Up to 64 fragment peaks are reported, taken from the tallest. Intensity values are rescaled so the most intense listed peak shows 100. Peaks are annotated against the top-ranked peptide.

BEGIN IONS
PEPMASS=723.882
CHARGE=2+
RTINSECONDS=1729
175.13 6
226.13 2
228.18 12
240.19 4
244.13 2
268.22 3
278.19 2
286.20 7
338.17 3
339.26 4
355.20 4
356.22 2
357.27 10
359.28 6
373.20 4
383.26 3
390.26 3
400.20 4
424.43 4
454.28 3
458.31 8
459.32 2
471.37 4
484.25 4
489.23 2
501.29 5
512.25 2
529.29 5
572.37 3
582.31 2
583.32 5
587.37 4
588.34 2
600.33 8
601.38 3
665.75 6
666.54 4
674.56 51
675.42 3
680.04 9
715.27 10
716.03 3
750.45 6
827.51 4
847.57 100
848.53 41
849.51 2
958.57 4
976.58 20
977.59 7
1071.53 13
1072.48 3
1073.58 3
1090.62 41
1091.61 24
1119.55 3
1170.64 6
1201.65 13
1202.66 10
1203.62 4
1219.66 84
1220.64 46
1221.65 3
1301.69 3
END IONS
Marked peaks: {"175.13": "y1+ +R", "359.28": "y3+ +AL", "458.31": "y4+ +V", "587.37": "y5+ +E", "750.45": "y6+ +Y", "847.57": "y7+ +P", "424.43": "y7++", "976.58": "y8+ +E", "1090.62": "y9+ +N", "1219.66": "y10+ +E", "674.56": "y11++ +K", "228.18": "b2+ +VK", "357.27": "b3+ +E", "471.37": "b4+ +N", "600.33": "b5+ +E", "958.57": "y8-H2O+", "1073.58": "y9-NH3+", "1201.65": "y10-H2O+", "339.26": "b3-H2O+", "454.28": "b4-NH3+", "582.31": "b5-H2O+", "583.32": "b5-NH3+", "1071.53": "b9-NH3+", "572.37": "a5+", "459.32": "y4+ isotope", "588.34": "y5+ isotope", "601.38": "b5+ isotope", "848.53": "y7+ isotope", "977.59": "y8+ isotope", "1072.48": "b9-NH3+ isotope", "1091.61": "y9+ isotope", "1202.66": "y10-H2O+ isotope", "1220.64": "y10+ isotope"}
Candidate sequences:
* VKENEPYEVALR (confidence 0.99)
Mods: none
Elemental formula: C64H103N17O21
Explained intensity: 82%
Backbone bonds with an ion: 10 of 11

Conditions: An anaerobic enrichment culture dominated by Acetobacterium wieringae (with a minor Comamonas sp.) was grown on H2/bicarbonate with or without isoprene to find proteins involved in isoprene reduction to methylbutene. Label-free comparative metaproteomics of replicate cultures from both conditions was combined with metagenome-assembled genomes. Experimental condition: organism: enrichment culture (Acetobacterium wieringae and Comamonas sp.); material: cells; medium: H2/bicarbonate minimal medium; treatment: no isoprene; time: 10 days. The digesting enzyme was trypsin. The peptide ions were fragmented by HCD; the mass spectrometer was Orbitrap Fusion Lumos. Expect fragment mass errors of up to 0.5 m/z.